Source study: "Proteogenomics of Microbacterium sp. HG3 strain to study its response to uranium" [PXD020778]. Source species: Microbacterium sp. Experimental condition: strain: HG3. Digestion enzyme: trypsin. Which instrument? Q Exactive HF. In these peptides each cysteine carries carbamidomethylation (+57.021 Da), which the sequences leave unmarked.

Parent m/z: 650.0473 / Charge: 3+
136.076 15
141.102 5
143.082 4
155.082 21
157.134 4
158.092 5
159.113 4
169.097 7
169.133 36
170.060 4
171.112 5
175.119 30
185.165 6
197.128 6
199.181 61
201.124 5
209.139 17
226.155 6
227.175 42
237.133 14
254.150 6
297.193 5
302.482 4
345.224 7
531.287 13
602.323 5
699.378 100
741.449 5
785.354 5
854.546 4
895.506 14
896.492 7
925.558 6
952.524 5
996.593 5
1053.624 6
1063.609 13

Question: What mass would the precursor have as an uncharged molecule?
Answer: In daltons, 1947.120, from (m/z − 1.00728) × 3.

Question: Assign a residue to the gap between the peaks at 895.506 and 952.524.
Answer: Observed difference: 57.018. Matching residue: glycine (G). Residue mass: 57.021.

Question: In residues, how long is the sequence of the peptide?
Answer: 20 residues long.

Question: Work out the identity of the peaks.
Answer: 175.119 [y1] | 345.224 [y3] | 531.287 [y5] | 602.323 [y6] | 699.378 [y7] | 895.506 [y9] | 952.524 [y10] | 741.449 [b7] | 854.546 [b8] | 925.558 [b9] | 996.593 [b10] | 1053.624 [b11] | 158.092 [y1-NH3] | 254.150 [b3-H2O] | 141.102 [internal-PA-CO] | 143.082 [internal-AA] | 155.082 [internal-GP] | 169.097 [internal-PA] | 169.133 [internal-PV-CO] | 171.112 [internal-AV] | 197.128 [internal-PV] | 199.181 [internal-LL-CO] | 227.175 [internal-LL]

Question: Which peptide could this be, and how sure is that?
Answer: GTLLKDIIAAGPVPAADAVR
How sure: 0.99
Also possible: none

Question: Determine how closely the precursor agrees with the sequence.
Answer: Calc. m/z 650.0457, error +2.4 ppm.